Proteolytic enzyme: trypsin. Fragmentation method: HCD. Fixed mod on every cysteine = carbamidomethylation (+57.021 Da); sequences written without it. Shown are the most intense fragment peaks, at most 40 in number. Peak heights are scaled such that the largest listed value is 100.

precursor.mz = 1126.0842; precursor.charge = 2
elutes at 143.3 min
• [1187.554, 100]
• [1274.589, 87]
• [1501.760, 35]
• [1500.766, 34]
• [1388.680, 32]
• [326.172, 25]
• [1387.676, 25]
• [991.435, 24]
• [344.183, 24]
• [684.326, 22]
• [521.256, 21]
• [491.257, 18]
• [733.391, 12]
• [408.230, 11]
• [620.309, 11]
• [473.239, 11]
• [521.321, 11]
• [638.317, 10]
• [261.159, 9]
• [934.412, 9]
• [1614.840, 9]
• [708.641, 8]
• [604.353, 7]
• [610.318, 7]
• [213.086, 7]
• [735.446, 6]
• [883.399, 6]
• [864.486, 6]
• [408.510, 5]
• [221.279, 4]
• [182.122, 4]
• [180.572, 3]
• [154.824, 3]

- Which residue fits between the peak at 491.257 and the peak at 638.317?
  The match is phenylalanine (F): gap 147.060, residue mass 147.068.

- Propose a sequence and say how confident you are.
  ETLFFILLSPVGSYYSEGTK
Est. probability: 0.99

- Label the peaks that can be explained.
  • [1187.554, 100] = y11
• [1274.589, 87] = y12
• [1501.760, 35] = y14 13C
• [1500.766, 34] = y14
• [1388.680, 32] = y13 13C
• [326.172, 25] = b3-18
• [1387.676, 25] = y13
• [991.435, 24] = y9
• [344.183, 24] = b3
• [684.326, 22] = y6
• [521.256, 21] = y5
• [491.257, 18] = b4
• [733.391, 12] = b6-18
• [408.230, 11] = internal LFF
• [620.309, 11] = b5-18
• [473.239, 11] = b4-18
• [521.321, 11] = ?
• [638.317, 10] = b5
• [261.159, 9] = internal LF
• [934.412, 9] = y8
• [1614.840, 9] = ?
• [708.641, 8] = ?
• [604.353, 7] = ?
• [610.318, 7] = ?
• [213.086, 7] = b2-18
• [735.446, 6] = ?
• [883.399, 6] = ?
• [864.486, 6] = b7
• [408.510, 5] = ?
• [221.279, 4] = ?
• [182.122, 4] = ?
• [180.572, 3] = ?
• [154.824, 3] = ?